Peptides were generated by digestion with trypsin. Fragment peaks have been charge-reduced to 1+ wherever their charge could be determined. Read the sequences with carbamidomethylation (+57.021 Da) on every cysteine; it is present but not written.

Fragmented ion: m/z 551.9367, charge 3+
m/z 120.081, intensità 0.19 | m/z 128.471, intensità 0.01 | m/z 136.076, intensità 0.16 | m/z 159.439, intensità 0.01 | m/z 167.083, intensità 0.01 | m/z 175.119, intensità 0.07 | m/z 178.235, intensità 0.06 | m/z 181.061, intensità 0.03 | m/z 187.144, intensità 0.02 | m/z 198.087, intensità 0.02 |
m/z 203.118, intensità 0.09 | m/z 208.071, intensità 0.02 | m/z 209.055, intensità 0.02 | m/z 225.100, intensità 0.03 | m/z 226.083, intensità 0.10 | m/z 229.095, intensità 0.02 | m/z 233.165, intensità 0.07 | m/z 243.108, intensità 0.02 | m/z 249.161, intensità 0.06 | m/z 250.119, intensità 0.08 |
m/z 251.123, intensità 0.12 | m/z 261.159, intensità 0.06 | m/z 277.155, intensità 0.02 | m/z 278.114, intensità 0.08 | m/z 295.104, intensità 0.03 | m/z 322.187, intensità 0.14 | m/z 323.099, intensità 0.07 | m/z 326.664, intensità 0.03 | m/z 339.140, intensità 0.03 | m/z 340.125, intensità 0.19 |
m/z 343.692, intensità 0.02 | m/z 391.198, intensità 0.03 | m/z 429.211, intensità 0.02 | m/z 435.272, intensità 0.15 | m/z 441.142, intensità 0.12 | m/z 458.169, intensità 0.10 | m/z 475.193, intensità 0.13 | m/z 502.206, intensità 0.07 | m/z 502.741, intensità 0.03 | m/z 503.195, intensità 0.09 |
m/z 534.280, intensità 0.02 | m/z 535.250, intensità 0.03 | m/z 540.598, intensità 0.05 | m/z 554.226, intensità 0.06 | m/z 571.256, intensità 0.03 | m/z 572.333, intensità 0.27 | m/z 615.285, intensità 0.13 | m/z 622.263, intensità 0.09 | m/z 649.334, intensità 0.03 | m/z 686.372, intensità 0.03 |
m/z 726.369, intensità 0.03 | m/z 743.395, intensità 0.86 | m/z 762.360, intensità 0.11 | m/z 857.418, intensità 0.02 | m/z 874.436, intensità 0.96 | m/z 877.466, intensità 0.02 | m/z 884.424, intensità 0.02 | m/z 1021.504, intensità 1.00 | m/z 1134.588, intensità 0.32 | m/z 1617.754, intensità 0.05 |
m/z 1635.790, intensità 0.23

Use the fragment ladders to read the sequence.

Precursor (3+) at m/z 551.9367: neutral mass 1652.788 Da.

y series (read from the C-terminus; start 19.018, water plus a proton):
y1 175.119: +156.101 = R
y2 322.187: +147.068 = F
y3 435.272: +113.085 = L/I
y4 572.333: +137.061 = H
y5 686.372: +114.039 = N
y6 743.395: +57.023 = G
y7 874.436: +131.041 = M
y8 1021.504: +147.068 = F
y9 1134.588: +113.084 = L/I
The last y ion falls 519.21 short of MH+, which corresponds to residues not identified by this step

Together the steps give [gap 519.21]LFMGNHLFR, with each open stretch written as its mass. Each L may be isoleucine.

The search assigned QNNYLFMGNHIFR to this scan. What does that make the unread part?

QNNY accounts for the 519.21 gap (calc. 519.208).
The whole peptide comes to 1652.788 Da, against 1652.788 measured.

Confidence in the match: 0.99
Identified fragments: y1+ 175.119 | y2+ 322.187 | y3+ 435.272 | y4+ 572.333 | y5+ 686.372 | y5++ 343.692 | y6+ 743.395 | y7+ 874.436 | y8+ 1021.504 | y9+ 1134.588 | y10++ 649.334 | b2+ 243.108 | y6-NH3+ 726.369 | y7-NH3++ 429.211 | y8-NH3++ 502.741 | b2-H2O+ 225.100 | b2-NH3+ 226.083 | b3-H2O+ 339.140 | b3-NH3+ 340.125 | b4-H2O+ 502.206 | b5-H2O+ 615.285 | b6-H2O+ 762.360 | NN internal 229.095 | LF-CO internal 233.165 | YL-CO internal 249.161 | NY-CO internal 250.119 | LF internal 261.159 | YL internal 277.155 | NY internal 278.114 | NYL internal 391.198 | immonium F 120.081 | immonium Y 136.076